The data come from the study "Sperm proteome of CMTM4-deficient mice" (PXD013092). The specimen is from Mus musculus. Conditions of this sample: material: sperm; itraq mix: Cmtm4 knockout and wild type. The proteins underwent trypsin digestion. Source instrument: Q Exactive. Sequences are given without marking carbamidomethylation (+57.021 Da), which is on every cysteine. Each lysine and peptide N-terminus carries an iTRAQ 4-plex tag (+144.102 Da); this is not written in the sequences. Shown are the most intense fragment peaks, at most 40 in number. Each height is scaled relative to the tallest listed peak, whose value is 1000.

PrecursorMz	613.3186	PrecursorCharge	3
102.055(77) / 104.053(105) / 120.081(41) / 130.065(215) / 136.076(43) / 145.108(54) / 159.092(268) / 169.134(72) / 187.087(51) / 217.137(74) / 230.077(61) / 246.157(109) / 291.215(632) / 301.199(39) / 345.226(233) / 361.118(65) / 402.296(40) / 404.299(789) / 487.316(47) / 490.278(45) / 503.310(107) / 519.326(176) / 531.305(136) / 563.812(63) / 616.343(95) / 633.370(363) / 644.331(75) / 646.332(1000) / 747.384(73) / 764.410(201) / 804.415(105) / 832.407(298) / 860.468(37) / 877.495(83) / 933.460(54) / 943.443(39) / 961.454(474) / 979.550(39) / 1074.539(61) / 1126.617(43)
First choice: TVWDWELMNDIK (confidence 99%)
Modified residues: only the fixed ones; Formula: C79[13C]6H128N18[15N]2O23S; Share of listed intensity explained: 87%; Backbone bonds with an ion: 11 of 11; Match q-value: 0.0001; Source protein: Endoplasmin (Hsp90b1, P08113); Position in protein: 329-340
Ions assigned:
m/z 102.055: Imm-E
m/z 104.053: Imm-M
m/z 145.108: intact tag
m/z 159.092: Imm-W
m/z 230.077: internal-ND
m/z 246.157: b_1
m/z 291.215: y_1
m/z 345.226: b_2
m/z 361.118: internal-MND
m/z 404.299: y_2
m/z 503.310: a_3
m/z 519.326: y_3
m/z 531.305: b_3
m/z 616.343: y_4-17
m/z 633.370: y_4
m/z 646.332: b_4
m/z 747.384: y_5-17
m/z 764.410: y_5
m/z 804.415: a_5
m/z 832.407: b_5
m/z 860.468: y_6-17
m/z 877.495: y_6
m/z 933.460: a_6
m/z 943.443: b_6-18
m/z 961.454: b_6
m/z 1074.539: b_7